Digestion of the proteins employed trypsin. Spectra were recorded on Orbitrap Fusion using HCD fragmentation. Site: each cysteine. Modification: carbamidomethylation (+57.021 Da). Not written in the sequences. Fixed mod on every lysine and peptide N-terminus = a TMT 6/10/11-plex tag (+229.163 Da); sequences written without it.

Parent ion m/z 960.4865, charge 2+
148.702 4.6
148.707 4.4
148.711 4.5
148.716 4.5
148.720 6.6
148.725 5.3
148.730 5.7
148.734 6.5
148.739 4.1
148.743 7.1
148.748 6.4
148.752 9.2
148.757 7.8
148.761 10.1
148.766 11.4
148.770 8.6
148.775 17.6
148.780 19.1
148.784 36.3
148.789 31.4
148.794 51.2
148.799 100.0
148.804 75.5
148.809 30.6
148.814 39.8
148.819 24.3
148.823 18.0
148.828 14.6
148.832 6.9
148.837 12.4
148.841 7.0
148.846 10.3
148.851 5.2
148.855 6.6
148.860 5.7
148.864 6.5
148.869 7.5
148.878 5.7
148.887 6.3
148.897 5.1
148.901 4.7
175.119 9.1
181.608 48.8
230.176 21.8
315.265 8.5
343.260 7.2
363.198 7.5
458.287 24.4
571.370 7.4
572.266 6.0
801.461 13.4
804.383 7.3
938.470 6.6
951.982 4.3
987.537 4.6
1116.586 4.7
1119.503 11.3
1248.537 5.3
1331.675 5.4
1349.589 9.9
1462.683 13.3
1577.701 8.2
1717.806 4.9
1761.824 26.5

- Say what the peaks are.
  y1 175.119, y3 363.198, y7 804.383, y9 1119.503, y10 1248.537, y11 1349.589, y12 1462.683, y13 1577.701, b1 343.260, b2 458.287, b3 571.370, b5 801.461, b6 987.537, b7 1116.586, b9 1331.675, y5-NH3 572.266, a1 315.265, precursor-NH3++ 951.982

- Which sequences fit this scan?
  IDLTEWETNPESTR
Estimated confidence: very high
Other possibilities: none found